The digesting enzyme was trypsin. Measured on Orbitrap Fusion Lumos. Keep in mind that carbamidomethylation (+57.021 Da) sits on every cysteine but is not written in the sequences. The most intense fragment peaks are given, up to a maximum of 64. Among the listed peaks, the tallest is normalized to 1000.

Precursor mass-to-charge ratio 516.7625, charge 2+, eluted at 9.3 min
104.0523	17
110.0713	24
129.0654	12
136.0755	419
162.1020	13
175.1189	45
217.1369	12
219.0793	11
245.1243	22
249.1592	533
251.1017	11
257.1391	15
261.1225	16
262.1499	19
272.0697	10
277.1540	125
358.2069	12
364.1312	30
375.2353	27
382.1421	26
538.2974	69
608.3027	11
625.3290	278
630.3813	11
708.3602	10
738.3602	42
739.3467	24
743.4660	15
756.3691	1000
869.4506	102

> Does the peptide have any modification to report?
No modifications to list.

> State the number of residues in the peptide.
Residue count: 8.

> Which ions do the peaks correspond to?
y1 175.1189
y2 262.1499
y3 375.2353
y4 538.2974
y5 625.3290
y6 756.3691
y7 869.4506
b2 277.1540
y2-NH3 245.1243
y3-NH3 358.2069
y5-NH3 608.3027
y6-H2O 738.3602
y6-NH3 739.3467
a2 249.1592
int(MS) 219.0793
int(SY) 251.1017
int(MSY-H2O) 364.1312
int(MSY) 382.1421
Imm-M 104.0523
Imm-Y 136.0755

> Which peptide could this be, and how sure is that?
YIMSYISR
Est. probability: 99%

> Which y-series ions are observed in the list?
y1, y2, y3, y4, y5, y6 and y7.